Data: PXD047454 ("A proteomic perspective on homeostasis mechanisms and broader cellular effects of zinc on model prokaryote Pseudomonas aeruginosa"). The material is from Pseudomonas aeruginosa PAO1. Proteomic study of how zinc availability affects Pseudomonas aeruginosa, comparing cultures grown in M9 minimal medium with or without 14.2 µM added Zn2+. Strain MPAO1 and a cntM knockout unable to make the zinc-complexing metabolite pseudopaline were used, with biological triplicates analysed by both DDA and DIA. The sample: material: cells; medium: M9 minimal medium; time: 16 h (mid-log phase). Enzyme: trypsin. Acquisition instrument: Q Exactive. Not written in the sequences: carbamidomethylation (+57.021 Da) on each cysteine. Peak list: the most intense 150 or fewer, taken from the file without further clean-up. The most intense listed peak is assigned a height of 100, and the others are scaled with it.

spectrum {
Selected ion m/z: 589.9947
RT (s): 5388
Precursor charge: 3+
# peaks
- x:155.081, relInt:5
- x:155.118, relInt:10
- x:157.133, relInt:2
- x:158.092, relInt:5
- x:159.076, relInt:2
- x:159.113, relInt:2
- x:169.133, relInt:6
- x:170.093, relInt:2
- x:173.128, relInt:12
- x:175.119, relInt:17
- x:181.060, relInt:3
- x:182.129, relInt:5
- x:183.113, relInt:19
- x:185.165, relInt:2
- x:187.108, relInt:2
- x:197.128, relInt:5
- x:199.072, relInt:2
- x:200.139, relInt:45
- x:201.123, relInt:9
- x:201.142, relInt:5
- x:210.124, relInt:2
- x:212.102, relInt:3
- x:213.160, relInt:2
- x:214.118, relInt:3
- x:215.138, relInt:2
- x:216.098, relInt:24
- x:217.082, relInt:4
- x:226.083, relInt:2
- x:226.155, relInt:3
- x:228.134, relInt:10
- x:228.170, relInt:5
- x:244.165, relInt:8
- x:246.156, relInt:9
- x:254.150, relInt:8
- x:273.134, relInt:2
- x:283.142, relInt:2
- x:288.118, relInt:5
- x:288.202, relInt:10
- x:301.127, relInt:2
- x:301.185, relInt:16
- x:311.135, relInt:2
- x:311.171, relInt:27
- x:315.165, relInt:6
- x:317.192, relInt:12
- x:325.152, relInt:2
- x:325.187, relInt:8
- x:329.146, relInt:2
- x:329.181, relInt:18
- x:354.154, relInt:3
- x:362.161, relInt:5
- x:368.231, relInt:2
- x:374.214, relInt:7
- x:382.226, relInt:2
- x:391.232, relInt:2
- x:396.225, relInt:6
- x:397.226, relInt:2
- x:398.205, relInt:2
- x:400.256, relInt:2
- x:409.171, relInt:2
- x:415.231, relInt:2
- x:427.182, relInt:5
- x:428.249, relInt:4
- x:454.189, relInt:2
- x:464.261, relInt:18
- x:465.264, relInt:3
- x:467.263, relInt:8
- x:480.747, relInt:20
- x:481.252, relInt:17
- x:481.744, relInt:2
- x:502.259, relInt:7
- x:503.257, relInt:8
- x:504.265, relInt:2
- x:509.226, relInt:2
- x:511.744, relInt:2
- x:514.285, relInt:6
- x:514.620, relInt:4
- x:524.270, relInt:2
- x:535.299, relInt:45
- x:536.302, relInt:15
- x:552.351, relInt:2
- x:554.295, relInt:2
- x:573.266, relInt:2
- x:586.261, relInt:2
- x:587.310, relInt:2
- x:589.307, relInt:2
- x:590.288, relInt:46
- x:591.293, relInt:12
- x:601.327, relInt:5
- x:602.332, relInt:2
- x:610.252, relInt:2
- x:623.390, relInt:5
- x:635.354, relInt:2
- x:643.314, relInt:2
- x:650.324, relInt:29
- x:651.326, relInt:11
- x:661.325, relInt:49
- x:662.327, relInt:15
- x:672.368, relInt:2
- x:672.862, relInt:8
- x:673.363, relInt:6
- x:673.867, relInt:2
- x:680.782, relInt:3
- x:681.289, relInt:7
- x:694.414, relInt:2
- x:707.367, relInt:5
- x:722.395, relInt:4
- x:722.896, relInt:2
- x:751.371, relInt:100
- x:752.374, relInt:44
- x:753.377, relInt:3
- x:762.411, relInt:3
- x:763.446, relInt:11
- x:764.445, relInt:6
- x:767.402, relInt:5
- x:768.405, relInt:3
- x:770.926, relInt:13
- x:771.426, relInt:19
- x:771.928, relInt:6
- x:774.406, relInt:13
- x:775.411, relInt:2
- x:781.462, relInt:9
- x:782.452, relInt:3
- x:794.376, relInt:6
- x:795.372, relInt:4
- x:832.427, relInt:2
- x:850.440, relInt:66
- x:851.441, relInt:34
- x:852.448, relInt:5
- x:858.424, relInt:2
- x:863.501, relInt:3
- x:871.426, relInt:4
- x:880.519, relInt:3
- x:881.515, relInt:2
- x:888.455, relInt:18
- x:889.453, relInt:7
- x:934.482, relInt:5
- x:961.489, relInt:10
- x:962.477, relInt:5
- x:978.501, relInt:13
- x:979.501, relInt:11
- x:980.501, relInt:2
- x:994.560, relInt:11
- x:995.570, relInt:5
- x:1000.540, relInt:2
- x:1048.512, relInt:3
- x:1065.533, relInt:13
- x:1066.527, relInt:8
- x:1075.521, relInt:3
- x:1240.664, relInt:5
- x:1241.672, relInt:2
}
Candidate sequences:
  KVPGVAAASVNLASEQAR: confident
Molecular formula: C75H130N24O25 | Intensity explained: 25% | Protein match: P-type Cu(2+) transporter (PA3920, Q9HX93) | Position in protein: 31-48 | Protein's organism: Pseudomonas aeruginosa | Precursor neutral mass: 1766.962 Da | Order taken from the database: K1-V2, P3-A6, A13-S14
Annotated peaks: 175.119 (y1) | 246.156 (y2) | 374.214 (y3) | 503.257 (y4) | 661.325 (y6) | 774.406 (y7) | 888.455 (y8) | 228.170 (b2) | 552.351 (b6) | 623.390 (b7) | 694.414 (b8) | 781.462 (b9) | 391.232 (b9²⁺) | 880.519 (b10) | 994.560 (b11) | 158.092 (y1-NH3) | 573.266 (y5-NH3) | 643.314 (y6-H2O) | 871.426 (y8-NH3) | 183.113 (b4-NH3²⁺) | 763.446 (b9-H2O) | 382.226 (b9-H2O²⁺) | 863.501 (b10-NH3) | 214.118 (AAA internal) | 228.134 (GVA internal) | 254.150 (VPG internal) | 288.118 (ASE internal) | 311.135 (EQA-H2O internal) | 325.187 (PGVA internal) | 329.146 (EQA internal) | 329.181 (AASV internal) | 396.225 (PGVAA internal) | 467.263 (PGVAAA internal) | 397.226 (PGVAA internal iso1) | 504.265 (y4 iso1) | 662.327 (y6 iso1) | 764.445 (b9-H2O iso1) | 775.411 (y7 iso1) | 881.515 (b10 iso1) | 889.453 (y8 iso1) | 995.570 (b11 iso1)